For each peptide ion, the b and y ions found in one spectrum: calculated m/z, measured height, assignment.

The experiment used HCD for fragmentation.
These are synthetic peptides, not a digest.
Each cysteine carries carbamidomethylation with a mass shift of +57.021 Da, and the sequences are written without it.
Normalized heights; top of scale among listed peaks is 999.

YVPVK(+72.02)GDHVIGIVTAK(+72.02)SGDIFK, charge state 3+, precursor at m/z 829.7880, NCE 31
147.113 359 y1
263.139 540 b2
294.181 314 y2
469.253 477 y8²⁺
519.777 450 y9²⁺
666.346 262 y6
937.499 748 y8
1015.052 173 y18²⁺
1038.547 951 y9
1113.112 999 y20²⁺
1137.615 483 y10
1420.805 291 y13
1656.932 310 y15

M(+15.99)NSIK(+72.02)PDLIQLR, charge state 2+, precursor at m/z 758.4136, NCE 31
175.119 247 y1
262.086 400 b2
288.203 49 y2
349.118 204 b3
379.232 20 y6²⁺
380.189 41 b6²⁺
416.262 70 y3
427.758 16 y7²⁺
462.202 97 b4
527.816 50 y8²⁺
529.346 45 y4
642.430 195 y5
662.318 11 b5
757.457 11 y6
854.509 999 y7
1054.625 351 y8
1167.710 148 y9
1254.742 129 y10
1368.785 7 y11

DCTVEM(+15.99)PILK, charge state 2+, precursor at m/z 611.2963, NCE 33
147.113 270 y1
260.197 305 y2
373.281 17 y3
423.244 50 y7²⁺
470.334 875 y4
617.369 366 y5
746.412 999 y6
845.480 597 y7
946.528 762 y8

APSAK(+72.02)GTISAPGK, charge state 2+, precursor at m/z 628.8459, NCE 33
147.113 151 y1
169.097 195 b2
204.134 125 y2
256.129 141 b3
301.187 999 y3
327.166 88 b4
372.224 131 y4
459.256 152 y5
465.766 37 y9²⁺
527.282 89 b5
572.340 55 y6
593.327 380 y12²⁺
673.388 64 y7
685.352 36 b7
730.409 436 y8
798.436 23 b8
885.468 43 b9
930.525 202 y9
956.505 33 b10
1001.563 169 y10
1088.595 306 y11
1185.647 14 y12

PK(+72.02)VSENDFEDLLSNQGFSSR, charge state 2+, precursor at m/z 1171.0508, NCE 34
175.119 165 y1
262.151 34 y2
298.176 999 b2
349.183 104 y3
397.245 372 b3
484.277 93 b4
496.251 69 y4
553.273 165 y5
613.319 23 b5
681.331 101 y6
795.374 149 y7
842.389 80 b7
882.406 378 y8
995.490 239 y9
1108.575 308 y10
1223.601 149 y11
1233.527 27 b10
1352.644 128 y12
1499.713 186 y13
1614.740 54 y14
1728.782 102 y15
1857.825 34 y16
1944.857 121 y17

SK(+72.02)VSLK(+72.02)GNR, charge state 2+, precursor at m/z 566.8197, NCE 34
175.119 90 y1
288.155 552 b2
289.162 57 y2
330.195 5 y5²⁺
346.183 138 y3
373.711 7 y6²⁺
387.224 123 b3
423.246 5 y7²⁺
474.256 13 b4
523.304 6 y8²⁺
546.299 143 y4
587.340 4 b5
659.383 124 y5
746.416 895 y6
845.484 999 y7
1045.600 6 y8

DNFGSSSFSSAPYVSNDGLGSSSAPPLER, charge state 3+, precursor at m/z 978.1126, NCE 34
175.119 872 y1
230.077 367 b2
377.146 110 b3
514.298 181 y4
521.199 175 b5
611.351 999 y5
682.388 278 y6
769.420 339 y7
856.452 252 y8
943.484 746 y9
1000.506 639 y10
1170.611 122 y12

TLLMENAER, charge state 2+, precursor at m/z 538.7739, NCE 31
175.119 291 y1
215.139 979 b2
304.162 23 y2
328.223 152 b3
375.166 96 y6²⁺
431.708 16 y7²⁺
459.264 9 b4
488.250 2 y8²⁺
489.242 201 y4
588.306 20 b5
618.284 413 y5
702.349 20 b6
749.325 868 y6
862.409 999 y7
975.493 36 y8

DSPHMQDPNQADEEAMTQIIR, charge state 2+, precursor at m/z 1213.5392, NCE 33
175.119 148 y1
437.178 488 b4
529.346 65 y4
568.218 139 b5
696.277 184 b6
811.304 262 b7
832.471 178 y7
961.514 78 y8
1063.983 106 y18²⁺
1090.556 253 y9
1112.510 174 y19²⁺
1150.458 92 b10
1205.583 119 y10
1276.620 234 y11
1615.774 999 y14
1730.801 202 y15

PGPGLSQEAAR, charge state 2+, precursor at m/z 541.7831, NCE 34
155.081 357 b2
175.119 999 y1
246.156 121 y2
317.193 185 y3
422.240 42 b5
464.746 240 y9²⁺
574.294 40 y5
661.326 123 y6
831.432 141 y8
908.447 73 b10
928.485 72 y9
985.506 180 y10

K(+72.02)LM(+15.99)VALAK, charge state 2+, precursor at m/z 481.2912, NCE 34
147.113 999 y1
218.150 719 y2
314.207 650 b2
331.234 268 y3
461.243 226 b3
501.340 460 y5
631.348 325 b5
648.375 730 y6
761.459 359 y7

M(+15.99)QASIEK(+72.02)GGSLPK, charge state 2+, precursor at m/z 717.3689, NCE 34
147.113 609 y1
244.166 527 y2
276.101 432 b2
347.138 390 b3
357.250 999 y3
434.170 71 b4
444.282 67 y4
501.303 66 y5
558.325 243 y6
644.316 47 b12²⁺
758.441 162 y7
887.483 267 y8
1000.567 147 y9
1087.599 455 y10
1158.636 349 y11

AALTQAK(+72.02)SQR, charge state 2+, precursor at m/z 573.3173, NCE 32
143.081 319 b2
175.119 298 y1
256.166 215 b3
303.178 94 y2
357.213 172 b4
390.210 430 y3
445.738 182 y7²⁺
485.272 95 b5
486.261 23 b9²⁺
502.280 114 y8²⁺
537.799 9 y9²⁺
556.309 224 b6
590.326 355 y4
661.363 906 y5
756.425 12 b7
789.421 915 y6
843.457 12 b8
890.469 999 y7
1003.553 237 y8
1074.590 4 y9

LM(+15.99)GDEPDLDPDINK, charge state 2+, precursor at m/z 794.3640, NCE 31
147.113 192 y1
261.127 317 b2
261.156 162 y2
318.148 80 b3
374.240 74 y3
433.175 156 b4
465.232 9 y8²⁺
489.267 32 y4
513.759 75 y9²⁺
562.218 103 b5
578.280 30 y10²⁺
586.320 999 y5
701.346 145 y6
737.822 20 y13²⁺
774.297 18 b7
814.430 43 y7
887.382 26 b8
929.457 124 y8
1002.408 37 b9
1026.510 440 y9
1155.553 27 y10
1214.488 43 b11
1270.580 11 y11
1327.572 323 b12
1327.601 323 y12